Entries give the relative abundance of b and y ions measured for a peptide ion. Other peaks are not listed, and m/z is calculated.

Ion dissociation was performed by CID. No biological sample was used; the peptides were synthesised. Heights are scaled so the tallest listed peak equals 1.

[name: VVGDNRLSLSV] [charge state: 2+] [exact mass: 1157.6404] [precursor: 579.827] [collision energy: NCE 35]
199.144 , 0.120 b2
205.118 , 0.170 y2
256.166 , 0.020 b3
318.202 , 0.070 y3
371.193 , 0.050 b4
377.714 , 0.010 b7++
394.735 , 0.010 y7++
405.234 , 0.080 y4
421.230 , 0.060 b8++
452.248 , 0.030 y8++
477.772 , 0.150 b9++
480.759 , 0.580 y9++
485.235 , 0.060 b5
518.318 , 0.060 y5
521.288 , 0.770 b10++
530.293 , 0.190 y10++
641.337 , 0.090 b6
674.420 , 0.060 y6
754.421 , 0.190 b7
788.462 , 0.110 y7
841.453 , 0.230 b8
903.489 , 0.040 y8
954.537 , 0.630 b9
960.511 , 1.000 y9
1041.569 , 0.050 b10
1059.579 , 0.030 y10

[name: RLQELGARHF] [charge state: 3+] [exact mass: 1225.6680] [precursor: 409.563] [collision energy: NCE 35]
135.600 , 0.100 b2++
152.076 , 0.010 y2++
166.086 , 0.220 y1
199.629 , 0.020 b3++
264.150 , 0.050 b4++
265.645 , 0.040 y4++
270.192 , 0.110 b2
294.156 , 0.220 y5++
303.145 , 0.030 y2
320.692 , 0.030 b5++
349.203 , 0.050 b6++
350.698 , 0.550 y6++
384.722 , 0.030 b7++
398.251 , 0.480 b3
459.246 , 0.070 y3
462.772 , 0.200 b8++
527.294 , 1.000 b4
530.283 , 0.100 y4
531.302 , 0.530 b9++
535.791 , 0.040 y9++
587.305 , 0.810 y5
640.378 , 0.070 b5
697.399 , 0.020 b6
700.389 , 0.060 y6
829.432 , 0.010 y7

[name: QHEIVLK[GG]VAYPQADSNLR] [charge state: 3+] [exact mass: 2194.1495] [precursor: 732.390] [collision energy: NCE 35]
288.203 , 0.010 y2
395.167 , 0.020 b3
402.246 , 0.010 y3
450.730 , 0.530 y8++
489.278 , 0.090 y4
508.251 , 0.060 b4
531.309 , 0.020 b8++
532.262 , 0.570 y9++
566.827 , 0.060 b9++
567.781 , 0.070 y10++
604.305 , 0.110 y5
607.320 , 0.050 b5
617.315 , 0.110 y11++
648.359 , 0.090 b10++
675.342 , 0.160 y6
696.885 , 0.030 b11++
720.404 , 0.120 b6
738.384 , 0.040 y12++
794.926 , 0.250 y13++
796.433 , 0.070 b13++
803.401 , 0.060 y7
844.460 , 0.220 y14++
900.453 , 1.000 y8
901.002 , 0.650 y15++
965.523 , 0.170 y16++
1063.517 , 0.280 y9
1132.647 , 0.010 b9
1134.554 , 0.110 y10
1233.622 , 0.030 y11
1295.711 , 0.010 b10

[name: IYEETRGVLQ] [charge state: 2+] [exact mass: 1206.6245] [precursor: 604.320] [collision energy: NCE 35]
260.160 , 0.520 y2
277.155 , 0.170 b2
359.229 , 0.020 y3
406.197 , 0.070 b3
416.250 , 0.060 y4
466.246 , 0.040 y8++
474.743 , 0.070 b8++
531.285 , 0.110 b9++
535.240 , 0.050 b4
547.777 , 0.160 y9++
572.352 , 0.260 y5
636.288 , 0.020 b5
673.399 , 0.130 y6
792.389 , 0.130 b6
802.442 , 0.140 y7
849.410 , 0.040 b7
931.484 , 0.410 y8
948.479 , 1.000 b8
1061.563 , 0.670 b9
1094.548 , 0.030 y9

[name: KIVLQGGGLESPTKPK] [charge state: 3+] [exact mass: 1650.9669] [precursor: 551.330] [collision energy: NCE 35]
242.186 , 0.030 b2
244.166 , 0.070 y2
285.684 , 0.070 y5++
320.213 , 0.040 b6++
329.200 , 0.150 y6++
341.255 , 0.050 b3
372.261 , 0.020 y3
377.235 , 0.010 b8++
393.721 , 0.030 y7++
433.777 , 0.020 b9++
450.263 , 0.020 y8++
454.339 , 0.060 b4
473.308 , 0.040 y4
478.774 , 0.040 y9++
498.298 , 0.050 b10++
507.285 , 0.020 y10++
535.796 , 0.120 y11++
541.814 , 0.090 b11++
570.361 , 0.310 y5
582.397 , 0.060 b5
599.825 , 0.060 y12++
639.419 , 0.030 b6
640.864 , 0.020 b13++
656.367 , 0.240 y13++
657.393 , 0.340 y6
696.440 , 0.070 b7
704.912 , 0.030 b14++
705.901 , 0.850 y14++
753.462 , 0.250 b8
762.443 , 1.000 y15++
786.436 , 0.200 y7
866.546 , 0.120 b9
956.541 , 0.010 y9
995.588 , 0.090 b10
1070.584 , 0.030 y11
1082.620 , 0.040 b11
1280.721 , 0.010 b13

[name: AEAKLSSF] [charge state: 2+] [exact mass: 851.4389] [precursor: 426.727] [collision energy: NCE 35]
166.086 , 0.090 y1
200.613 , 0.020 b4++
201.087 , 0.400 b2
253.118 , 0.070 y2
272.124 , 0.050 b3
326.687 , 0.030 y6++
340.150 , 0.030 y3
391.208 , 0.020 y7++
400.219 , 0.060 b4
453.234 , 0.030 y4
513.303 , 0.040 b5
581.329 , 0.100 y5
600.335 , 0.080 b6
652.366 , 1.000 y6
687.367 , 0.150 b7
781.409 , 0.020 y7

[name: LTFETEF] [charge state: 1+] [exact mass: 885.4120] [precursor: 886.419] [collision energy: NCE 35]
362.207 , 0.029 b3
396.177 , 0.029 y3
491.250 , 0.162 b4
525.219 , 0.059 y4
592.298 , 0.206 b5
672.288 , 0.147 y5
721.340 , 1.000 b6
773.335 , 0.074 y6

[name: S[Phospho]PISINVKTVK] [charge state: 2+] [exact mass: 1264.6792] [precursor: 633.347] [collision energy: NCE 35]
246.181 , 0.030 y2
265.058 , 0.030 b2
344.721 , 0.030 y6++
347.229 , 0.100 y3
378.142 , 0.120 b3
401.263 , 0.110 y7++
444.779 , 0.490 y8++
460.236 , 0.040 b8++
465.174 , 0.040 b4
475.324 , 0.100 y4
501.321 , 0.860 y9++
510.760 , 0.060 b9++
549.848 , 1.000 y10++
560.294 , 0.100 b10++
574.392 , 0.070 y5
578.259 , 0.050 b5
688.435 , 0.150 y6
692.302 , 0.030 b6
791.370 , 0.040 b7
801.519 , 0.100 y7
888.551 , 0.590 y8
919.465 , 0.040 b8
1001.635 , 0.010 y9
1020.513 , 0.020 b9
1098.688 , 0.010 y10
1119.581 , 0.090 b10

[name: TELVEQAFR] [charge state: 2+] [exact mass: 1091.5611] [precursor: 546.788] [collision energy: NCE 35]
175.119 , 0.040 y1
231.098 , 0.470 b2
322.187 , 0.250 y2
325.666 , 0.020 y5++
344.182 , 0.380 b3
393.224 , 0.140 y3
431.743 , 0.170 y7++
443.250 , 0.340 b4
496.264 , 0.020 y8++
521.283 , 0.220 y4
572.293 , 0.070 b5
650.326 , 0.920 y5
700.351 , 0.070 b6
749.394 , 0.610 y6
771.388 , 0.170 b7
862.478 , 1.000 y7
918.457 , 0.100 b8

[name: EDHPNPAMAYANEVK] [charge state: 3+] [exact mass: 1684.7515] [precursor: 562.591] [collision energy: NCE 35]
245.077 , 0.030 b2
246.181 , 0.130 y2
297.119 , 0.020 b5++
345.646 , 0.100 b6++
362.187 , 0.270 y6++
375.224 , 0.060 y3
381.164 , 0.650 b7++
382.136 , 0.050 b3
397.706 , 0.300 y7++
446.685 , 0.760 b8++
463.226 , 0.330 y8++
479.188 , 0.020 b4
482.203 , 1.000 b9++
489.267 , 0.350 y4
498.745 , 0.060 y9++
547.271 , 0.080 y10++
593.231 , 0.130 b5
599.253 , 0.390 b11++
604.292 , 0.030 y11++
652.819 , 0.030 y12++
656.275 , 0.070 b12++
690.284 , 0.020 b6
720.796 , 0.090 b13++
721.348 , 0.100 y13++
723.367 , 0.930 y6
761.321 , 0.510 b7
770.330 , 0.440 b14++
778.862 , 0.040 y14++
794.404 , 0.570 y7
892.362 , 0.200 b8
925.445 , 0.600 y8
963.399 , 0.190 b9
996.482 , 0.010 y9

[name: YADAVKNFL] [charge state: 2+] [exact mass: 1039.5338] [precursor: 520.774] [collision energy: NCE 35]
235.108 , 0.410 b2
261.158 , 0.010 y4++
279.170 , 0.090 y2
350.135 , 0.380 b3
381.693 , 0.020 b7++
393.213 , 0.130 y3
403.724 , 0.020 y7++
421.172 , 0.290 b4
439.243 , 0.010 y8++
455.227 , 0.370 b8++
620.377 , 0.460 y5
648.335 , 0.030 b6
691.414 , 0.250 y6
762.378 , 0.140 b7
806.441 , 1.000 y7
877.478 , 0.090 y8
909.446 , 0.430 b8

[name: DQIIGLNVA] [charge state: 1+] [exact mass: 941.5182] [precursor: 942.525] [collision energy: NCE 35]
357.177 , 0.020 b3
470.261 , 0.020 b4
473.272 , 0.020 y5
527.282 , 0.020 b5
586.356 , 0.100 y6
640.366 , 0.130 b6
699.440 , 0.040 y7
754.409 , 0.120 b7
827.499 , 0.030 y8
853.478 , 1.000 b8

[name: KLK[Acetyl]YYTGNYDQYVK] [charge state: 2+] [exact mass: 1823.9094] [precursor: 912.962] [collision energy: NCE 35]
409.245 , 0.080 y3
412.292 , 0.140 b3
505.769 , 0.030 b8++
537.303 , 0.300 y4
575.355 , 0.290 b4
587.301 , 0.030 b9++
625.788 , 0.020 y10++
644.814 , 0.050 b10++
652.330 , 0.130 y5
707.320 , 0.050 y11++
708.843 , 0.100 b11++
738.419 , 0.420 b5
790.375 , 0.220 b12++
792.372 , 0.150 y12++
815.393 , 0.130 y6
839.466 , 0.290 b6
839.909 , 0.070 b13++
848.914 , 0.260 y13++
896.488 , 0.140 b7
929.436 , 0.080 y7
986.458 , 0.580 y8
1010.531 , 0.090 b8
1087.505 , 0.890 y9
1173.594 , 0.140 b9
1250.569 , 1.000 y10
1288.621 , 0.750 b10
1413.632 , 0.920 y11
1416.679 , 0.250 b11
1579.743 , 0.200 b12
1583.738 , 0.220 y12
1678.811 , 0.230 b13
1696.822 , 0.180 y13

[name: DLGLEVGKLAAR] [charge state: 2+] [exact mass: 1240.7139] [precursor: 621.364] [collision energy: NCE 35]
229.118 , 0.140 b2
246.156 , 0.040 y2
286.140 , 0.310 b3
317.193 , 0.110 y3
357.735 , 0.060 y7++
399.224 , 0.110 b4
422.256 , 0.070 y8++
430.277 , 0.240 y4
478.798 , 0.170 y9++
498.790 , 0.020 b10++
507.309 , 0.830 y10++
528.266 , 0.180 b5
558.372 , 0.130 y5
563.851 , 1.000 y11++
615.394 , 0.860 y6
627.335 , 0.030 b6
684.356 , 0.030 b7
714.462 , 0.710 y7
812.451 , 0.020 b8
843.505 , 0.750 y8
925.535 , 0.060 b9
956.589 , 0.050 y9
996.572 , 0.040 b10
1013.610 , 0.170 y10
1067.609 , 0.040 b11